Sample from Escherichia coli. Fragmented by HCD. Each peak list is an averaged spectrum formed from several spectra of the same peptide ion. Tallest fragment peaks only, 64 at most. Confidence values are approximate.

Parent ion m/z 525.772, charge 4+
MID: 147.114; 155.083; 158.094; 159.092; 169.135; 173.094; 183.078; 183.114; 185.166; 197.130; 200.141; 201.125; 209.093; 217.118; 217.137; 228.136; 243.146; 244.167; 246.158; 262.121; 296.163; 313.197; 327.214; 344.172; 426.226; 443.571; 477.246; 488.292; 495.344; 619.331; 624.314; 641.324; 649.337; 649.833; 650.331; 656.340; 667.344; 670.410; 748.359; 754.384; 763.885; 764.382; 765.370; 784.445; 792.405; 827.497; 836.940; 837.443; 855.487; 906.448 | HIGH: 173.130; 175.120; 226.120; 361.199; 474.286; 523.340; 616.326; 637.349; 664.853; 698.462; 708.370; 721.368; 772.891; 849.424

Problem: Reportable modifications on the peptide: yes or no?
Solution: Negative.

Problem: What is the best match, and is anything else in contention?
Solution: EALNKESPYRQFYIWR, probability 99%

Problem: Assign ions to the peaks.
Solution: 158.094 = y1-NH3; 159.092 = Imm-W; 173.094 = a2; 175.120 = y1; 183.078 = b2-H2O; 200.141 = LN-CO internal; 228.136 = LN internal; 243.146 = NK internal; 296.163 = b3-H2O; 344.172 = y2-NH3; 361.199 = y2; 443.571 = y9^3; 474.286 = y3; 616.326 = y8^2; 619.331 = y4-H2O; 637.349 = y4; 649.833 = b11-H2O^2; 650.331 = b11-H2O^2 isotope; 656.340 = y9-NH3^2; 664.853 = y9^2; 667.344 = b6-H2O; 708.370 = y10^2; 754.384 = b7-H2O; 763.885 = y11-H2O^2; 764.382 = y11-NH3^2; 772.891 = y11^2; 836.940 = y12^2; 837.443 = y12^2 isotope

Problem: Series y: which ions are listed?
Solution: y1, y2, y3, y4, y8, y9, y10, y11 and y12.